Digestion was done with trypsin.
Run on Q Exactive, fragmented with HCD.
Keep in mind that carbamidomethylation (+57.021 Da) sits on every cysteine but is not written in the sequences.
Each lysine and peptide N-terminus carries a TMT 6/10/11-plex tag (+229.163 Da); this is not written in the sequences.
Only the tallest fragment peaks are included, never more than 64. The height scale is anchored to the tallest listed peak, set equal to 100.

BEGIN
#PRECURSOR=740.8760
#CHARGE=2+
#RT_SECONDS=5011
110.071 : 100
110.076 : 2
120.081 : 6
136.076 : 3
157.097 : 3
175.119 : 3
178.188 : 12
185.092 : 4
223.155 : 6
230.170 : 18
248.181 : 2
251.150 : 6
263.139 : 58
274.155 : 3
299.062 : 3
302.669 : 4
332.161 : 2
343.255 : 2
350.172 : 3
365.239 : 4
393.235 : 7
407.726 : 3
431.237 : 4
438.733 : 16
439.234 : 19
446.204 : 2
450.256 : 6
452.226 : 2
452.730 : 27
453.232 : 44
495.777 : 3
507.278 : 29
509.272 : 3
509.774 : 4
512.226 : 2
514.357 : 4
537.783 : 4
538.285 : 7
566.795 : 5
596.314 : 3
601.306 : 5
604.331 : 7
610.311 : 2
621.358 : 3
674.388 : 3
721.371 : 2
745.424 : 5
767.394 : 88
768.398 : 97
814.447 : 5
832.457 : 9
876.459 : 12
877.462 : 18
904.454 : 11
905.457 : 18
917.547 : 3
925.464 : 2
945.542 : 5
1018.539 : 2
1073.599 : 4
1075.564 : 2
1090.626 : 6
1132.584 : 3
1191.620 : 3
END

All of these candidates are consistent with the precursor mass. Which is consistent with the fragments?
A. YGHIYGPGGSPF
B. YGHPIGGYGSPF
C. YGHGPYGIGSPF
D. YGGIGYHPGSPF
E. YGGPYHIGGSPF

Option E: YGGPYHIGGSPF. A count of matched b and y ions gives 6 for A, 5 for B, 7 for C, 6 for D and 11 for E.

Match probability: 99%
Fragment ions: H immonium = 110.071; b5 = 767.394; y2 = 263.139; b3 = 507.278; b6²⁺ = 452.730; tag ion = 230.170; a6 = 876.459; b6 = 904.454; b1 = 393.235; b4 = 604.331; internal HI-CO = 223.155; F immonium = 120.081; b2 = 450.256; internal HI = 251.150; a1 = 365.239; internal SP = 185.092; b8²⁺ = 537.783; Y immonium = 136.076; internal SP-CO = 157.097; y3 = 350.172; b7²⁺ = 509.272; y3-H2O = 332.161; y5-H2O = 446.204